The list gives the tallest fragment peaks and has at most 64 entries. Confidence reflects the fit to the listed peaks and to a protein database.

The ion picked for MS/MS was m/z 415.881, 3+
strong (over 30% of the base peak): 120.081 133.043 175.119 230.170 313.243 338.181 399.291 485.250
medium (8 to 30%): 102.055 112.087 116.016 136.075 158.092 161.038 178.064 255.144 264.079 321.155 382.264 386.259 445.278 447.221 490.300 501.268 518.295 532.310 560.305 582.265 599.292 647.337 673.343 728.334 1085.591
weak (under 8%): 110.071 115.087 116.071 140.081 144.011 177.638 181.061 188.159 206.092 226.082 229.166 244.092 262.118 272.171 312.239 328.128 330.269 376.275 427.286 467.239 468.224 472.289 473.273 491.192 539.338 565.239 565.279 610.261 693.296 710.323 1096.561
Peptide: C(cam)K(tmt)ENFYR (confidence 99%)
Modifications: carbamidomethylation on C1 and a TMT 6/10/11-plex tag on K2
Monoisotopic mass: 1244.6175 Da
Bond coverage: 6 of 6
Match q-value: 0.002
Protein's organism: Nematostella vectensis
Measured neutral mass: 1244.621 Da
Order taken from the database: none
Annotated peaks: y1 175.119 | y2 338.181 | y3 485.250 | y4 599.292 | y5 728.334 | y6 1085.591 | b2 518.295 | b3 647.337 | y1-17 158.092 | y2-17 321.155 | y3-18 467.239 | y3-17 468.224 | y4-17 582.265 | y5-18 710.323 | b2-17 501.268 | a1 133.043 | a2 490.300 | internal-EN-18 226.082 | internal-EN 244.092 | internal-NF 262.118 | imm(E) 102.055 | imm(R-17) 112.087 | imm(F) 120.081 | imm(Y) 136.075 | cleaved tag 230.170

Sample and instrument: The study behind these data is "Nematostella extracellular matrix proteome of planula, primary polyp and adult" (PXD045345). The origin of the sample is Nematostella vectensis. Experimental condition: material: decellularized mesoglea (extracellular matrix). Proteins were digested with trypsin. Mass spectrometer used: Q Exactive.